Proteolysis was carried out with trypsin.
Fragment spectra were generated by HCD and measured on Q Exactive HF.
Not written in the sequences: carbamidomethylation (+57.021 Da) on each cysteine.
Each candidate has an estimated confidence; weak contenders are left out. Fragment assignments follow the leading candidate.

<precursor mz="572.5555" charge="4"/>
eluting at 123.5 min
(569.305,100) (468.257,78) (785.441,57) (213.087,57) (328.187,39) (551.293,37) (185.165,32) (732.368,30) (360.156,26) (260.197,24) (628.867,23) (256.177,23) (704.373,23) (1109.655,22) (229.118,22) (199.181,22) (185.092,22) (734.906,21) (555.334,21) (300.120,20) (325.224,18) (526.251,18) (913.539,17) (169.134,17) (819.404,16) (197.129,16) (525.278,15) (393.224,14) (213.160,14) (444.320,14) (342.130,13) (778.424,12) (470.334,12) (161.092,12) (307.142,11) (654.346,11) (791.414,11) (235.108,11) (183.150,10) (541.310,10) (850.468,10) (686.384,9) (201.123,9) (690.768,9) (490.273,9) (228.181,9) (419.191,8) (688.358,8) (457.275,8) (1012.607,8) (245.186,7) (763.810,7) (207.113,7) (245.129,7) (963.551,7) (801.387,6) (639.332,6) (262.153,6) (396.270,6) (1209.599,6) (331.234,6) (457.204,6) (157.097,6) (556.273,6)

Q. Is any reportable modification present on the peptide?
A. Nope.

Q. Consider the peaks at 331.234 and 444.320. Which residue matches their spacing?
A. Delta = 113.086; match: leucine or isoleucine (L/I) (residue mass 113.084).

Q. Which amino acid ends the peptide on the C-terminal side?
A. Lysine, written K.

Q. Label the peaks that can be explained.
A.
| m/z | ion |
|---|---|
| 157.097 | internal SP-CO |
| 169.134 | internal VP-CO |
| 185.092 | internal SP |
| 197.129 | internal VP |
| 201.123 | internal DL-CO |
| 213.087 | internal PD |
| 228.181 | a2 |
| 229.118 | internal DL |
| 245.129 | internal FP |
| 256.177 | b2 |
| 260.197 | y2 |
| 300.120 | internal SPD |
| 325.224 | internal PVK |
| 331.234 | y3 |
| 342.130 | internal PED |
| 360.156 | internal PDF |
| 393.224 | y7++ |
| 444.320 | y4 |
| 457.275 | y8++ |
| 468.257 | b4 |
| 490.273 | y13+++ |
| 526.251 | internal PEDLA |
| 541.310 | a5 |
| 551.293 | b5-H2O |
| 555.334 | y10++ |
| 556.273 | internal PDFPV |
| 569.305 | b5 |
| 628.867 | y11++ |
| 639.332 | internal PEDLAI |
| 686.384 | y12++ |
| 704.373 | a6 |
| 732.368 | b6 |
| 734.906 | y13++ |
| 778.424 | y14++ |
| 785.441 | y7 |
| 791.414 | b14-H2O++ |
| 801.387 | b7-H2O |
| 819.404 | b7 |
| 913.539 | y8 |
| 1012.607 | y9 |
| 1109.655 | y10 |

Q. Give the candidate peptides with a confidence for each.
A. RVPDTYSPDFPVKPEDLAIK [firm]

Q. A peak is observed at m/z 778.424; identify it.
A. At m/z 778.424: y14++, corresponding to the last 14 residues (SPDFPVKPEDLAIK), charge 2+.